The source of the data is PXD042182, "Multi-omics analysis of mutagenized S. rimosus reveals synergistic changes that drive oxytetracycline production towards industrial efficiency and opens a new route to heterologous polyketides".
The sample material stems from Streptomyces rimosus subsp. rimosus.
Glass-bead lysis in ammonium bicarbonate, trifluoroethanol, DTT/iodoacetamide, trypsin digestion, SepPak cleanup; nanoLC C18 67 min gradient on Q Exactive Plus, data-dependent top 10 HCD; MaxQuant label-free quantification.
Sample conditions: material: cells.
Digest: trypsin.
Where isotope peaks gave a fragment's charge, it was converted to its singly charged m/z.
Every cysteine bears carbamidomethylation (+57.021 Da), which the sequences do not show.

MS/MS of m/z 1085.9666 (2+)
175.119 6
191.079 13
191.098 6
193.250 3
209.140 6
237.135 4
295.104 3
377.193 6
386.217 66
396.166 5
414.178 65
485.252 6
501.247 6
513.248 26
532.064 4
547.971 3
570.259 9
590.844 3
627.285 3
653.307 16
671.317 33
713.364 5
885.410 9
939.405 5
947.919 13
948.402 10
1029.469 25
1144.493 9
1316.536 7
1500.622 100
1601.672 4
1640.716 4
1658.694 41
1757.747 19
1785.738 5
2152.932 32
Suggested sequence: FEHVGTPSGDDGSPASEDGPGR
Reliability: high, 99%
PTMs: none
Formula: C89H131N27O37
Precursor mass error: -0.6 ppm
Intensity explained: 82%
Protein match: Phosphoserine phosphatase RsbU (rsbU1, A0ABY3YRT9)
Position in protein: 4-25
Measured neutral mass: 2169.919 Da
Stretches of unproven order: F1-E2, P7-S8, G9-D10, G12-S13, P14-E17, G19-G21
Fragment matches: 1500.622 y16, 386.217 y4, 414.178 b3, 1658.694 y18, 671.317 b6, 513.248 b4, 1029.469 y11, 1757.747 y19, 653.307 b6-H2O, 947.919 y20++, 885.410 y9, 1144.493 y12, 1316.536 y14, 485.252 a4, 209.140 int. HV-CO, 175.119 y1, 501.247 y5, 396.166 b3-H2O, 939.405 y20-NH3++, 1785.738 b18, 1601.672 y17, 237.135 int. HV